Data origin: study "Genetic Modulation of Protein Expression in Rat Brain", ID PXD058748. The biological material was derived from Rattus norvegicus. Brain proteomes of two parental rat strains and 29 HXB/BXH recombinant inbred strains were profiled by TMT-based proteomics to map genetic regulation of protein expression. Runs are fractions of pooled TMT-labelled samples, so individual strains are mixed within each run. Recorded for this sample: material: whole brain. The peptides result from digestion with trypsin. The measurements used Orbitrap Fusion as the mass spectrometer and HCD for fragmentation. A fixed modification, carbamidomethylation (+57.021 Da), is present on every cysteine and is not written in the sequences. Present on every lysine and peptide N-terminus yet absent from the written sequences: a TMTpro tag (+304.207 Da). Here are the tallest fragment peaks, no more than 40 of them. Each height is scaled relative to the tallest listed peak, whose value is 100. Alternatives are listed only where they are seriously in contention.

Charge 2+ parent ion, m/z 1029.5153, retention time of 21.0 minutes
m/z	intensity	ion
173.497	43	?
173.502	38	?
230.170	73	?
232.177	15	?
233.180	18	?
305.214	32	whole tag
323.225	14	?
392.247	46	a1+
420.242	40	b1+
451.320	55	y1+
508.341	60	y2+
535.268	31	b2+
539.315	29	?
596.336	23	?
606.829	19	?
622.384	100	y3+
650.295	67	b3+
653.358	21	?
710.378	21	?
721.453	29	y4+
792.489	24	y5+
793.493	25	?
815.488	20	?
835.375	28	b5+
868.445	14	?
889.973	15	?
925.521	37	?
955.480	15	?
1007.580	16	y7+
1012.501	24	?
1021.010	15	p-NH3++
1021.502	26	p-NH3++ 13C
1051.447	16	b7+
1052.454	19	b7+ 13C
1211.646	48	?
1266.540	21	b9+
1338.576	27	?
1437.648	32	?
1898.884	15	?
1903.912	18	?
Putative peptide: DDDGQSESQAVNGK - 0.99
Elemental formula: C71[13C]14H138N20[15N]4O34 | Calculated monoisotopic mass: 2057.0158 Da | Matched intensity: 51% | From protein: Chromogranin-A (Chga, P10354) | Position in protein: 281-294 | Organism: Rattus norvegicus | Precursor neutral mass: 2057.016 Da